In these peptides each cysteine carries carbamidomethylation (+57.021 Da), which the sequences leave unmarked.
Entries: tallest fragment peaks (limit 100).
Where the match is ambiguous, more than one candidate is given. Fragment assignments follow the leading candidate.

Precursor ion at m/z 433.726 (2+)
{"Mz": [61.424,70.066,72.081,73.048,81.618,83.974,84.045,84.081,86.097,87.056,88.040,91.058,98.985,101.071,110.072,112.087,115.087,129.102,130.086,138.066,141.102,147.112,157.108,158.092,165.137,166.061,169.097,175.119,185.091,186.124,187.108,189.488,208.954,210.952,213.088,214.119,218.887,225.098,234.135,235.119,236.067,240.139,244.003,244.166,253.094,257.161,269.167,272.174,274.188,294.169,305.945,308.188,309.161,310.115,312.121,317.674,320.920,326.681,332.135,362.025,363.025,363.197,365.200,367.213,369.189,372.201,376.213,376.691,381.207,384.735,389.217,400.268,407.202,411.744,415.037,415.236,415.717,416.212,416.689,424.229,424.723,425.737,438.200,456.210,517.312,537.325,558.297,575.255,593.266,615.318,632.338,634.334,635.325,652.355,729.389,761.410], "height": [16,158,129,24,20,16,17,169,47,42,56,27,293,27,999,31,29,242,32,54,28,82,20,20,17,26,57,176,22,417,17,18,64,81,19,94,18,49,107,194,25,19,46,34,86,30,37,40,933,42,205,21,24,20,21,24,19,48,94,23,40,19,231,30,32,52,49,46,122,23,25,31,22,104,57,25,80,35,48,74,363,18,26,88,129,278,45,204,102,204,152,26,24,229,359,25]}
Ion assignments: y1 +R (175.119), y2 +V (274.188), y3 +D (389.217), y4 +K (517.312), y5 +D (632.338), y6 +P (729.389), y6++ (365.200), b2 +HP (235.119), b5 +DKD (593.266), y1-H2O (157.108), y1-NH3 (158.092), y2-NH3 (257.161), y5-NH3 (615.318), b3-H2O (332.135), b5-H2O (575.255), parent-H2O++ (424.723), internal PD-CO (185.091), internal PD (213.088), internal PDKD (456.210), immonium P (70.066), immonium V (72.081), immonium K-NH3 (84.081), immonium D (88.040), immonium H (110.072), immonium R-NH3 (112.087)
Rank 1: HPDKDVR
Confidence in the match: fairly confident
Mods: none | Molecular formula: C36H59N13O12 | Bond coverage: 6 of 6 | Taxon: Homo sapiens | Order taken from the database: none

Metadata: Source species: Homo sapiens. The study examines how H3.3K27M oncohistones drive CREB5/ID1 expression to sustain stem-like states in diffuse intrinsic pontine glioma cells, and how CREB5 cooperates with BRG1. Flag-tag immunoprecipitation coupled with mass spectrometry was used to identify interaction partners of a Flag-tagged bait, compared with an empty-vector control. Conditions of this sample: material: anti-Flag immunoprecipitate from whole-cell lysate; extract: Flag affinity pull-down, SDS-PAGE gel bands. The protease here was trypsin. Mass spectrometer: Q Exactive HF. Fragmentation method: HCD.